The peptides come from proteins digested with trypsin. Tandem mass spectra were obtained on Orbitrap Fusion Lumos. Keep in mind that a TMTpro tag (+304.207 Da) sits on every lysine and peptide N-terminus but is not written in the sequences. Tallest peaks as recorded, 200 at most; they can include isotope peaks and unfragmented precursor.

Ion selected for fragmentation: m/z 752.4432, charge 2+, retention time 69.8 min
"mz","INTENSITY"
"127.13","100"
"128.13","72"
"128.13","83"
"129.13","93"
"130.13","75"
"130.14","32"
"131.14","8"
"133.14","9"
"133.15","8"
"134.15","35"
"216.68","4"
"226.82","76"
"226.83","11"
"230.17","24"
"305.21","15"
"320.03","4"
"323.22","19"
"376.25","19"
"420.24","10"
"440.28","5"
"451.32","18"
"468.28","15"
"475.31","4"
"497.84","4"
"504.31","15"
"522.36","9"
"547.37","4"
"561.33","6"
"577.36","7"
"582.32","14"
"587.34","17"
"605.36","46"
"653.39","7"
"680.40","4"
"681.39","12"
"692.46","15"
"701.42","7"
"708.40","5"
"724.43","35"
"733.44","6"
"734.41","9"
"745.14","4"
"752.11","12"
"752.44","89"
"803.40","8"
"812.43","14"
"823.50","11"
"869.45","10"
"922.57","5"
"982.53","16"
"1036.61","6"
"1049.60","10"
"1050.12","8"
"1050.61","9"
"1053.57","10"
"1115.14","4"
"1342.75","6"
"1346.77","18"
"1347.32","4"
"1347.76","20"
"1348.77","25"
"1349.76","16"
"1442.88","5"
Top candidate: YNVMGLAK [99%]
PTMs: only the fixed ones
Calculated mass: 1502.8776 Da
Precursor error: -3.8 ppm
Bonds covered: 7 of 7
Termini: one end was not made by the enzyme
Order taken from the database: none
Annotation:
- y1, 451.32
- y2, 522.36
- y4, 692.46
- y5, 823.50
- y6, 922.57
- y7, 1036.61
- b1, 468.28
- b2, 582.32
- b3, 681.39
- b4, 812.43
- b5, 869.45
- b6, 982.53
- b7, 1053.57
- a1, 440.28
- a3, 653.39
- prec^2+, 752.44
- tag ion, 305.21
- reporter, 127.13
- reporter, 128.13
- reporter, 128.13
- reporter, 129.13
- reporter, 130.13
- reporter, 130.14
- reporter, 131.14
- reporter, 133.14
- reporter, 133.15
- reporter, 134.15